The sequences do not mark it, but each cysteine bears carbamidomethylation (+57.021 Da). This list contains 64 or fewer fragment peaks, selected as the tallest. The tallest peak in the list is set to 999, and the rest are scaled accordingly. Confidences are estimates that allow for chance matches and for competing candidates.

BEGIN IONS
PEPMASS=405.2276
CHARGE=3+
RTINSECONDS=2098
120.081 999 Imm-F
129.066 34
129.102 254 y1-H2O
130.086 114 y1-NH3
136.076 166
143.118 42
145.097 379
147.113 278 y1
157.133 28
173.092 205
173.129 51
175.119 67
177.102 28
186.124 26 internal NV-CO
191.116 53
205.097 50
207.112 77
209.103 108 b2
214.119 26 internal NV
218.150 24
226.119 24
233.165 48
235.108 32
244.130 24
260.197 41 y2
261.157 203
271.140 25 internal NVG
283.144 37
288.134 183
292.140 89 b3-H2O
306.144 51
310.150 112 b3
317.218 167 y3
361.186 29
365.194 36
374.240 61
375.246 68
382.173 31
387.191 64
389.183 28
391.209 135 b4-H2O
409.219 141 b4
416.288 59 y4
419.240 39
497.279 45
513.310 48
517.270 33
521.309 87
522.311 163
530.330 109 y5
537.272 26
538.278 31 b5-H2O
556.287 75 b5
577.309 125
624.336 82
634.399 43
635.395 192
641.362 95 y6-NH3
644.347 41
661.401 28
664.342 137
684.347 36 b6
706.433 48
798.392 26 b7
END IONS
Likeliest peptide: AHTVFQNVGLK (0.99)
Elemental formula: C55H88N16O15
Calculated monoisotopic mass: 1212.6615 Da
Specificity: one end was not made by the enzyme

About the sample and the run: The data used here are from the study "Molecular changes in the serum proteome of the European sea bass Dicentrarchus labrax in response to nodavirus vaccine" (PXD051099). The sample derives from Dicentrarchus labrax. The study characterises the serum proteome of European sea bass by shotgun proteomics and compares serum from fish vaccinated against red-spotted grouper nervous necrosis nodavirus (RGNNV) with serum from unvaccinated fish. Sample conditions: material: blood serum. Peptides were generated by digestion with trypsin. Instrument for these spectra: Orbitrap Exploris 480.